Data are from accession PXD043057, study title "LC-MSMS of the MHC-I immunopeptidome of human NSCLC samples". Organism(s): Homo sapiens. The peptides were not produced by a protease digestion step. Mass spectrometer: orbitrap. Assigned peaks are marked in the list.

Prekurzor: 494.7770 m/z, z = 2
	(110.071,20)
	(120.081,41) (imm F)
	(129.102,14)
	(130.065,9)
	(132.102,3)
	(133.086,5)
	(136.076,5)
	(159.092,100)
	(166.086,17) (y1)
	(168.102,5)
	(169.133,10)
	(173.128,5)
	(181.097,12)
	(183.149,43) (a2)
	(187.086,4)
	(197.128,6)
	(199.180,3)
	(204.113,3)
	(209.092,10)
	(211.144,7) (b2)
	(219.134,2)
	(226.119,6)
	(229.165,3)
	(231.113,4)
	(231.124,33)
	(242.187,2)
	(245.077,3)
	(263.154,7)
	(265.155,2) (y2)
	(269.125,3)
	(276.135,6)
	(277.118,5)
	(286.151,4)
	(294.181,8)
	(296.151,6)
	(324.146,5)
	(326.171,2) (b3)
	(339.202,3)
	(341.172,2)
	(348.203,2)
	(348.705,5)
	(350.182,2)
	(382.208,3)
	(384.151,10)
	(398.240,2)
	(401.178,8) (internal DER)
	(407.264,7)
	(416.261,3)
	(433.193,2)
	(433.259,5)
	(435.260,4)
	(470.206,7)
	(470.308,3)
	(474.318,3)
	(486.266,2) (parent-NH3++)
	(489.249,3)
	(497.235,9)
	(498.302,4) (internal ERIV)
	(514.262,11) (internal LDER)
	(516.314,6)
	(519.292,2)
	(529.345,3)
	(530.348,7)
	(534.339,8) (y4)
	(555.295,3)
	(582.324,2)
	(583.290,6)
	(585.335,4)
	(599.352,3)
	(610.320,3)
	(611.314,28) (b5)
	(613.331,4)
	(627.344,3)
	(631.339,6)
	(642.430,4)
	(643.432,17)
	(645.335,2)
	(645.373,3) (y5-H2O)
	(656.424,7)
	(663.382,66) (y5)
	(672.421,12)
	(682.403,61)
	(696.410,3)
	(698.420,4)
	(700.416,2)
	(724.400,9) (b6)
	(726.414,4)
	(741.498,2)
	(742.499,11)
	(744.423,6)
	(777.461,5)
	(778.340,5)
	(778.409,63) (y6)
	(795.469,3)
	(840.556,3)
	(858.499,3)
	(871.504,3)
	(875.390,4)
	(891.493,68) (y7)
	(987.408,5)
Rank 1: PLDERIVF 0.99
Backbone bonds with an ion: 7 of 7
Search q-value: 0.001
Species: Homo sapiens
Residues whose order the peaks leave open: none
Another precursor seems to contribute: FPVILARVA, charge 2, m/z 493.31; its peaks: 416.261 -> y4, 529.345 -> y5, 642.430 -> y6, 741.498 -> y7